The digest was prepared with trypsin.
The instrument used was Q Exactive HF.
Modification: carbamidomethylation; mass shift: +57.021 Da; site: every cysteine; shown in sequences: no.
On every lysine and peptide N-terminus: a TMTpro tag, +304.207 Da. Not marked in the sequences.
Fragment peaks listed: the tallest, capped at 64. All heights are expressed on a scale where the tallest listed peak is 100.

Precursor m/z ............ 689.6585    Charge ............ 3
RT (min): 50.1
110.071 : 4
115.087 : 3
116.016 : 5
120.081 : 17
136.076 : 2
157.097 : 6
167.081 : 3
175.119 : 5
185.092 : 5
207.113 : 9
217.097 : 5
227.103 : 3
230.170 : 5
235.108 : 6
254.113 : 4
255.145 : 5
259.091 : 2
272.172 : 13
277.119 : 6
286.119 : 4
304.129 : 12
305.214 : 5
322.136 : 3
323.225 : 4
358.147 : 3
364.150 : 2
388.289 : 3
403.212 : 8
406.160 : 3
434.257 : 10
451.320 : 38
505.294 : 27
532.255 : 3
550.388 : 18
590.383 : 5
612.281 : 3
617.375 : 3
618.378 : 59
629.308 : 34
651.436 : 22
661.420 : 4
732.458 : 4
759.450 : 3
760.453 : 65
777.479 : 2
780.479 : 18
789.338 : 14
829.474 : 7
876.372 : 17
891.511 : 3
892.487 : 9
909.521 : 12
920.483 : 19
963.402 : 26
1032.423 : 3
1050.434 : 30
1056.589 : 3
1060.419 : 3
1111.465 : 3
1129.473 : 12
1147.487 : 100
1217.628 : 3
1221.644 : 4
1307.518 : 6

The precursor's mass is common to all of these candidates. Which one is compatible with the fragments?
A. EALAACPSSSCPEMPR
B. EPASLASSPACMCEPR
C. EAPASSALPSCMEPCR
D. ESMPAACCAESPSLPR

A
Matching the b and y ions to the spectrum gives 16 for A, 3 for B, 3 for C and 3 for D.

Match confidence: firm
Peak annotations: y1 175.119; y2 272.172; y3 403.212; y4 532.255; y5 629.308; y6 789.338; y7 876.372; y8 963.402; y9 1050.434; y10 1147.487; y11 1307.518; b1 434.257; b2 505.294; b3 618.378; b5 760.453; b6 920.483; y2-NH3 255.145; y5-NH3 612.281; y9-H2O 1032.423; y10-H2O 1129.473; a3 590.383; a5 732.458; a6 892.487; int PS-CO 157.097; int PS-H2O 167.081; int PS 185.092; int PE 227.103; tag ion 305.214